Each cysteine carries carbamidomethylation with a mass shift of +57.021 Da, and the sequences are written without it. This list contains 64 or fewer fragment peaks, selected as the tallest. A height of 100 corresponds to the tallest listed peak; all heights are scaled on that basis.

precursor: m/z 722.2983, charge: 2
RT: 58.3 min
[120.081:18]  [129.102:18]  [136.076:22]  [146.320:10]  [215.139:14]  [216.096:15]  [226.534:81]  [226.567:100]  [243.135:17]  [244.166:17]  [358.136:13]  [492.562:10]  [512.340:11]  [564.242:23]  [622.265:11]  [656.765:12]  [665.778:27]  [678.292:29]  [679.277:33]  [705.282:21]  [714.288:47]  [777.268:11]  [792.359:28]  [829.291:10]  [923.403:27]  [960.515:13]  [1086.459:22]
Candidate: GANDYMLDEMER
Estimated confidence: good
Theoretical neutral mass: 1442.5806 Da | Precursor error: +1.0 ppm | Share of listed intensity explained: 25% | Backbone bonds with an ion: 5 of 11 | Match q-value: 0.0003 | Observed mass: 1442.582 Da
Assigned peaks:
m/z 679.28: y5
m/z 792.36: y6
m/z 923.40: y7
m/z 564.24: y4
m/z 1086.46: y8
m/z 136.08: immonium Y
m/z 358.14: b4

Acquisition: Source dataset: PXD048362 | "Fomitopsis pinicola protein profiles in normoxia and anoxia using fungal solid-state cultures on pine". Organism(s): Fomitopsis pinicola. The sample was digested using trypsin. Note that the instrument was Orbitrap Exploris 480.